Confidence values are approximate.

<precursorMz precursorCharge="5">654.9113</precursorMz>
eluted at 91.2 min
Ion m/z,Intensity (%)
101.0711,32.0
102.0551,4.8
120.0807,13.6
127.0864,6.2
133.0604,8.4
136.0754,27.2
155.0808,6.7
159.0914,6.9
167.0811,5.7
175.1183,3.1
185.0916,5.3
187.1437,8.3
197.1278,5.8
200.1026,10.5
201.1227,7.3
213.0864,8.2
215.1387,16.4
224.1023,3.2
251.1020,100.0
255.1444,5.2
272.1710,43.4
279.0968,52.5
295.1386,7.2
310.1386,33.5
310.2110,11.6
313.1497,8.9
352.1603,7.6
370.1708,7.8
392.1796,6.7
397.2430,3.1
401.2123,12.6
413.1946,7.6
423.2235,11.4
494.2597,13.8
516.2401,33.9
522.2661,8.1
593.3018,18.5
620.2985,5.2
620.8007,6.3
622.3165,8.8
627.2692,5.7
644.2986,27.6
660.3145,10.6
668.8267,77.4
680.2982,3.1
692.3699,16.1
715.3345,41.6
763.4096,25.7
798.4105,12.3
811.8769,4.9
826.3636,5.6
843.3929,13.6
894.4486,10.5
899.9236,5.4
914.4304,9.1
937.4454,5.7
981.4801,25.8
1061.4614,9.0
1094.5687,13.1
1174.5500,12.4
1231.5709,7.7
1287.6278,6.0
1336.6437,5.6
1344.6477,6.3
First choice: DYLGDFIEHYAQLGPSQPPDLAQAQDEPR
Reliability: 99%
PTMs: none | Elemental formula: C145H212N38O49 | Theoretical neutral mass: 3269.5265 Da | Mass error: -2.0 ppm | Share of listed intensity explained: 72% | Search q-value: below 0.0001 | From protein: Transcriptional activator protein Pur-alpha (Pura, P42669) | Residues: 111-139 | Organism: Mus musculus | Observed mass: 3269.520 Da
Peak annotations: 175.1183 = y(1), 272.1710 = y(2), 401.2123 = y(3), 516.2401 = y(4), 644.2986 = y(5), 715.3345 = y(6), 843.3929 = y(7), 914.4304 = y(8), 620.2985 = y(11)++, 1336.6437 = y(12), 668.8267 = y(12)++, 279.0968 = b(2), 392.1796 = b(3), 627.2692 = b(10)++, 811.8769 = b(14)++, 255.1444 = y(2)-NH3, 826.3636 = y(7)-NH3, 413.1946 = y(7)-H2O++, 660.3145 = y(12)-NH3++, 251.1020 = a(2), 127.0864 = int GP-CO, 155.0808 = int GP, 167.0811 = int PS-H2O, 185.0916 = int PS, 200.1026 = int AQ, 213.0864 = int PD, 295.1386 = int PSQ-H2O, 310.1386 = int PPD, 313.1497 = int PSQ, 370.1708 = int GPSQ, 423.2235 = int PPDL, 494.2597 = int PPDLA, 622.3165 = int PPDLAQ, 101.0711 = imm Q, 102.0551 = imm E, 120.0807 = imm F, 136.0754 = imm Y, 620.8007 = y(11)++ iso1

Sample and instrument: Material from Mus musculus was analysed. Digested with trypsin. Acquisition instrument: Q Exactive HF.